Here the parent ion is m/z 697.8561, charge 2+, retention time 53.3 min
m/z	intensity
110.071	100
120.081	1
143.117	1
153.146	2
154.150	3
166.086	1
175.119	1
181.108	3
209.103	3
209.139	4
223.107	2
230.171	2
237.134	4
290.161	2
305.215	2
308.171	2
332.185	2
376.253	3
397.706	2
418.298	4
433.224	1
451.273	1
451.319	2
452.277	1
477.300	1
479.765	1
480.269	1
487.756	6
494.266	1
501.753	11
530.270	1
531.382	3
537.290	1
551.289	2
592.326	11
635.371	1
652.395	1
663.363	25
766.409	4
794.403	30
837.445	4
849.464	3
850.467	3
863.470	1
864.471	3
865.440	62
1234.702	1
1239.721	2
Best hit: (+304.21)-ATDAMAHVAGF 99%
Modified residues: a TMTpro tag on the N-terminus
Chemical formula: C55[13C]7H96N14[15N]2O18S
Error: -0.6 ppm
Matched intensity: 84%
Observed mass: 1393.698 Da
Residues the ladder does not order: none
Identified fragments:
166.086	y1 +F
223.107	y2 +G
530.270	y5 +HVA
376.253	b1 +(+304.21)-A
477.300	b2 +T
592.326	b3 +D
663.363	b4 +A
794.403	b5 +M
865.440	b6 +A
501.753	b7 2+ +H
551.289	b8 2+ +V
635.371	a4
766.409	a5
837.445	a6
181.108	internal AH-CO
209.103	internal AH
209.139	internal HV-CO
237.134	internal HV
308.171	internal AHV
110.071	H immonium
120.081	F immonium
305.215	whole tag

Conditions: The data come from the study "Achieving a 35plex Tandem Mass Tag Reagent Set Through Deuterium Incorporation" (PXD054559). Sample origin: Homo sapiens. Conditions of this sample: material: cells. Protease used: trypsin. Fragmentation was carried out by HCD.